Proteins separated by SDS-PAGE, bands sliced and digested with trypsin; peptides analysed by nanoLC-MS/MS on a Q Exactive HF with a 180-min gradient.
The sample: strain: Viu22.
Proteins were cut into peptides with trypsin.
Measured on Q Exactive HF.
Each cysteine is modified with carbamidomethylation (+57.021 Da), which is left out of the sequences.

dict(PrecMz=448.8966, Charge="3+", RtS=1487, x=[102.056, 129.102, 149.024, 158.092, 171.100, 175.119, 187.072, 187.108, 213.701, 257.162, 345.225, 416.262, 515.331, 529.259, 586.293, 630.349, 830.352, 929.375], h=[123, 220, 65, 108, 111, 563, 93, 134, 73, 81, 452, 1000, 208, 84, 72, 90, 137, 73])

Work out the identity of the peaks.
416.262 is y4, 175.119 is y1, 345.225 is y3, 515.331 is y5, 830.352 is b8, 102.056 is immonium E, 158.092 is y1-NH3, 187.072 is internal-GE, 529.259 is b5, 257.162 is y2-NH3

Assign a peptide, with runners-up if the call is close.
1) KAEEAGEDVAAVR - 99%

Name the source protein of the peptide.
Acyl-CoA carboxylase subunit beta (PWF71_05670, A0AAJ5VDB9, Microbacterium maritypicum), residues 460 to 472 (other genes whose proteins hold it: 2).

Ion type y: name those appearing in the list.
y1, y3, y4 and y5.

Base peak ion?
Identity of m/z 416.262: y4 - the last 4 residues (AAVR), charge 1+.